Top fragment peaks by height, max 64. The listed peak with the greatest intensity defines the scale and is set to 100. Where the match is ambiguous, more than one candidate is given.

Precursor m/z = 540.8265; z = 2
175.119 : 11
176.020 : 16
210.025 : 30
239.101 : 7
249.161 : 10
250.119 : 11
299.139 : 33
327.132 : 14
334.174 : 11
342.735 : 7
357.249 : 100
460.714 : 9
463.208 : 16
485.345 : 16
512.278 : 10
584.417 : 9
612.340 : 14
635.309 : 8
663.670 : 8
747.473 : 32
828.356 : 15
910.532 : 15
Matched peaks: y3 +PLK at 357.25; y4 +K at 485.35; y5 +V at 584.42; y6 +Y at 747.47; y7 +Y at 910.53; b3 +GLY at 334.17; int. YY-CO at 299.14; int. YY at 327.13
Peptide call: GLYYVKPLK (confidence 0.99)
PTMs: none | Molecular formula: C54H85N11O12 | Share of listed intensity explained: 57% | Bond coverage: 5 of 8 | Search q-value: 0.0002 | From protein: Fibrinogen gamma chain (fgg, A0A1S3RF10) | Position in protein: 184-192 | Protein's organism: Salmo salar

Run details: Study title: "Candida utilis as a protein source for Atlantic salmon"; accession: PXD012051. Taxonomy: Salmo salar. The sample: material: blood plasma. Cleavage enzyme: trypsin. Measurements were performed with Q Exactive as the instrument.